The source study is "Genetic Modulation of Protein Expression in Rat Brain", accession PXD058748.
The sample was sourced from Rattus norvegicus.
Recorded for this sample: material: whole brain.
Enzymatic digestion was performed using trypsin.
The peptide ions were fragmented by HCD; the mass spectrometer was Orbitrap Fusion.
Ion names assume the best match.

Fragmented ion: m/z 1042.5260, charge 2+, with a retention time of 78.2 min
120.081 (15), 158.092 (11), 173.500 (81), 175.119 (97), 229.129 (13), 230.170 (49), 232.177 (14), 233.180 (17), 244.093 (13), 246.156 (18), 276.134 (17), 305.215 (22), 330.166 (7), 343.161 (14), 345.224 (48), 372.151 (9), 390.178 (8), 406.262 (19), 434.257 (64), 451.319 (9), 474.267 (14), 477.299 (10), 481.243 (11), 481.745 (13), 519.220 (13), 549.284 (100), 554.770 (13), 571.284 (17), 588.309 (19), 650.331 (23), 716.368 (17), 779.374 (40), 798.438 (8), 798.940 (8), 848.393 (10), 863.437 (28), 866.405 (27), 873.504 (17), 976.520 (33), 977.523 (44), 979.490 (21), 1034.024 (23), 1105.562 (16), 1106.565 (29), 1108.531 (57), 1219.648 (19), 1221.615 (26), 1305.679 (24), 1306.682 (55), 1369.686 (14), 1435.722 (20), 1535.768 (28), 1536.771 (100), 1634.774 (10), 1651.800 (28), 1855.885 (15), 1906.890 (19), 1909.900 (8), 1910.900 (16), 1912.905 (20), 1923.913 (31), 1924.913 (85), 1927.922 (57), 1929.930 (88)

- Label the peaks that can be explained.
  175.12 y_1 +R, 246.16 y_2 +A, 345.22 y_3 +V, 474.27 y_4 +E, 588.31 y_5 +N, 716.37 y_6 +Q, 863.44 y_7 +F, 976.52 y_8 +I, 1105.56 y_9 +E, 1305.68 y_11 +SL, 1535.77 y_13 +TE, 434.26 b_1 +(tmtpro)-E, 549.28 b_2 +D, 650.33 b_3 +T, 779.37 b_4 +E, 866.41 b_5 +S, 979.49 b_6 +L, 1108.53 b_7 +E, 1221.62 b_8 +I, 158.09 y_1-NH3, 229.13 y_2-NH3, 571.28 y_5-NH3, 848.39 b_5-H2O, 406.26 a_1, 244.09 int. NE, 276.13 int. FQ, 330.17 int. ESL, 343.16 int. NEV, 372.15 int. QNE, 390.18 int. FQN, 519.22 int. FQNE, 120.08 imm(F), 305.22 intact tag

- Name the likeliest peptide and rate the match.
  1. (tmtpro)-EDTESLEIFQNEVAR - 99%

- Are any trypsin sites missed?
  There are none.

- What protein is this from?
  Endoplasmic reticulum resident protein 44 (Erp44, A6KJF6), residues 271 to 285.